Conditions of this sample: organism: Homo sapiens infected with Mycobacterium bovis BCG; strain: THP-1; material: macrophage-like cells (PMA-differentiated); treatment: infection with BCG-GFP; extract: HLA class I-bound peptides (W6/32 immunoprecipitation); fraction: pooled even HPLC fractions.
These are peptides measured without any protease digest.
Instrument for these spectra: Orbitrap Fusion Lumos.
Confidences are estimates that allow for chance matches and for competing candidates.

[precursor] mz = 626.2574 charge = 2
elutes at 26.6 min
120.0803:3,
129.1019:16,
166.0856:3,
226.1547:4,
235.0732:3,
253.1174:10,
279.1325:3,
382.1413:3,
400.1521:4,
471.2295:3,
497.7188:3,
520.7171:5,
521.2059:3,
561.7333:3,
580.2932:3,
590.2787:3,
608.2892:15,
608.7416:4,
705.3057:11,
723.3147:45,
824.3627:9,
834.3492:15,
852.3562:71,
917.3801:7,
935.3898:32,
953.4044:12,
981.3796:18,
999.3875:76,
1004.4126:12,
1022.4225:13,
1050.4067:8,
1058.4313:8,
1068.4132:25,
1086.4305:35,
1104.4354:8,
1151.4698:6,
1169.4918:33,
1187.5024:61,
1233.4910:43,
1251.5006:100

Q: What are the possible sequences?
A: EARNHDEM(+15.99)SF
How sure: confident, 99%

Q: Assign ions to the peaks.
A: 166.0856 (y1), 253.1174 (y2), 400.1521 (y3), 561.7333 (y9++), 471.2295 (b4), 608.2892 (b5), 723.3147 (b6), 852.3562 (b7), 999.3875 (b8), 1086.4305 (b9), 382.1413 (y3-H2O), 590.2787 (b5-H2O), 705.3057 (b6-H2O), 834.3492 (b7-H2O), 935.3898 (b8-CH4SO), 981.3796 (b8-H2O), 1022.4225 (b9-CH4SO), 1068.4132 (b9-H2O), 580.2932 (a5), 824.3627 (a7), 1058.4313 (a9), 1251.5006 (prec), 235.0732 (internal M(+15.99)S), 120.0803 (imm(F))

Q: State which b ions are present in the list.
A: b4, b5, b6, b7, b8 and b9.